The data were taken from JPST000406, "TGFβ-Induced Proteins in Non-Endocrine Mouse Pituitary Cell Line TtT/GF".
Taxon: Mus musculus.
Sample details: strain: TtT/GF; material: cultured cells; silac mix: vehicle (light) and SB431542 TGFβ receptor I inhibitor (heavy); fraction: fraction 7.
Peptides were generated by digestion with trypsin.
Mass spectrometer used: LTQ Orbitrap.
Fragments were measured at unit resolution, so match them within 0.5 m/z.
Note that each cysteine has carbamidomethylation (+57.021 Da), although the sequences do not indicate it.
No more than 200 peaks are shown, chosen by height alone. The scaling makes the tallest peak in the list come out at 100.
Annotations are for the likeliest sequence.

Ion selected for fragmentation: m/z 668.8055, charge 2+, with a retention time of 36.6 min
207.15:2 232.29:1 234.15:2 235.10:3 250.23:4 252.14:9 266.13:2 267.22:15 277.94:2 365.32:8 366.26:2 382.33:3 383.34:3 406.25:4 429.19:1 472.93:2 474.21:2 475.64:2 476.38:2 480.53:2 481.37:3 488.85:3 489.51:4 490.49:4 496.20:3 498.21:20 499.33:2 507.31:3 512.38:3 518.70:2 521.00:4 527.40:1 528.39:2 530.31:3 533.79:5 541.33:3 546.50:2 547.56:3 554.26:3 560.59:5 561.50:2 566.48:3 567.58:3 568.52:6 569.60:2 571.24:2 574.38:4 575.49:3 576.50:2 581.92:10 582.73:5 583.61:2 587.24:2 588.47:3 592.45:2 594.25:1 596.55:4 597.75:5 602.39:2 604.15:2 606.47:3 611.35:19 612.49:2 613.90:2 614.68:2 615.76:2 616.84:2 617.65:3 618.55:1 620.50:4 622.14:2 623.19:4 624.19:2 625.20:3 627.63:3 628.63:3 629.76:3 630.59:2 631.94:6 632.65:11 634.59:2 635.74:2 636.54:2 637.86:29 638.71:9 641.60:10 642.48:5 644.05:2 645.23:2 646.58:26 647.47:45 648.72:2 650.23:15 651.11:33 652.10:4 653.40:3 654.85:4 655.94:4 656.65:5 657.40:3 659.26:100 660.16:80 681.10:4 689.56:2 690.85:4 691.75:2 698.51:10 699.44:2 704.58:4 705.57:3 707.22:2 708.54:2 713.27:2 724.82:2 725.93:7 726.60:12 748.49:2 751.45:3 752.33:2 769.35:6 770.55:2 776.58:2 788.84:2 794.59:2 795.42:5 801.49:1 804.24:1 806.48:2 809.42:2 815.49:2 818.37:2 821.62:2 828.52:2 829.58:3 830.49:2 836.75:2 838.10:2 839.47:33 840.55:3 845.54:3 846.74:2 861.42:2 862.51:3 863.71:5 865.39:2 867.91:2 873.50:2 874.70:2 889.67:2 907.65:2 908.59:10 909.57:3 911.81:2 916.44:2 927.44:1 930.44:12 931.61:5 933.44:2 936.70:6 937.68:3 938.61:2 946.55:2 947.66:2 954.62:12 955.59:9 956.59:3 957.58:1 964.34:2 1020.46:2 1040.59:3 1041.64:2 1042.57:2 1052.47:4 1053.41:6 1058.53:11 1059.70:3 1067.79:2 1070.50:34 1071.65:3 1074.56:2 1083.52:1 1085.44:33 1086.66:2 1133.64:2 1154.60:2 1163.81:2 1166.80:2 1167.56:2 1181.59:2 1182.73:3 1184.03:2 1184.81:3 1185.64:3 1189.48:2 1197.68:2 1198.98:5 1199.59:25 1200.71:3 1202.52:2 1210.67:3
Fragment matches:
267.22: y2
382.33: y3
839.47: y7
954.62: y8
1085.44: y9
1199.59: y10
252.14: b2
498.21: b4
611.35: b5
769.35: b7
1070.50: b9
250.23: y2-NH3
235.10: b2-NH3
650.23: b6-H2O
751.45: b7-H2O
1052.47: b9-H2O
1053.41: b9-NH3
499.33: b4 iso1
612.49: b5 iso1
840.55: y7 iso1
955.59: y8 iso1
1071.65: b9 iso1
1200.71: y10 iso1
Assignment: HNMDIGTWDNK[Label:13C(6)]
Reliability: firm
Modifications: a heavy SILAC label on K11 | Elemental formula: C50[13C]6H83N17O19S | Calculated mass: 1335.5973 Da | Bonds covered: 8 of 10 | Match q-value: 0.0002